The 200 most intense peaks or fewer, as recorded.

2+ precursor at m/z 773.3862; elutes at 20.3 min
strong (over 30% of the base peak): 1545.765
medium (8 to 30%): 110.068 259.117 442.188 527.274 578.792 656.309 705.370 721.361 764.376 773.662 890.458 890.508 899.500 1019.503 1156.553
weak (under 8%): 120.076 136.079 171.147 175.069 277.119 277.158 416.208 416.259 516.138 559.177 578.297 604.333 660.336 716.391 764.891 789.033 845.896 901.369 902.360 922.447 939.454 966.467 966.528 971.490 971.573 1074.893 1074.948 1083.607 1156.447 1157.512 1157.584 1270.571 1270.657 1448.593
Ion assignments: 604.333 y(6), 705.370 y(7) +T, 890.458 y(9) +AN, 1019.503 y(10) +E, 1156.553 y(11) +H, 578.792 y(11)++, 277.119 b(2) +[Acetyl]-SF, 656.309 b(5) +IHE, 764.376 precursor-H2O++, 110.068 imm H
Putative peptide: [Acetyl]-SFIHEANTSSAALR, highly likely
Theoretical neutral mass: 1544.7583 Da
Bonds covered: 6 of 13
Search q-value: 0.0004
Observed mass: 1544.758 Da
Order not fixed by the main ion series: S1-F2, A6-N7, S9-R14

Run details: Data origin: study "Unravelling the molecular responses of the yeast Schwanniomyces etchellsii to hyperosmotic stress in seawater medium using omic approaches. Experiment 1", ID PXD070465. The sample: organism: Schwanniomyces etchellsii; strain: CECT 11406; material: yeast cells. Proteins were cut into peptides with trypsin. Instrument | TripleTOF 6600+.